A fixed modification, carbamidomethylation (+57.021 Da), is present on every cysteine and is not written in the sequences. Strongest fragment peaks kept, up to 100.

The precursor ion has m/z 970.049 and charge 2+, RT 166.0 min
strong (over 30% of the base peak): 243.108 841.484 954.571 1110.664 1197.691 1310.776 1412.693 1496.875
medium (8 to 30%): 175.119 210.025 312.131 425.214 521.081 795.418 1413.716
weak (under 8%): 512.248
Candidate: NQSLSVLSGVLPAQELKR, probability 0.90
PTMs: none; Chemical formula: C84H147N25O27; Intensity explained: 78%; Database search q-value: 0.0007; Source protein: Precorrin-2 C(20)-methyltransferase (cobI, Q88DJ8)
Annotation: 175.119 y1, 243.108 b2, 312.131 b3-18, 425.214 b4-18, 512.248 b5-18, 841.484 y7, 954.571 y8, 1110.664 y10, 1197.691 y11, 1310.776 y12, 1496.875 y14

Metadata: Biological source: Pseudomonas putida KT2440. Experimental condition: strain: PaW85 (KT2440 isogenic); material: whole cells; genotype: truA deletion; medium: M9 glucose + casamino acids; time: mid-log phase. Cleavage enzyme: trypsin. The mass spectrometer was LTQ Orbitrap XL.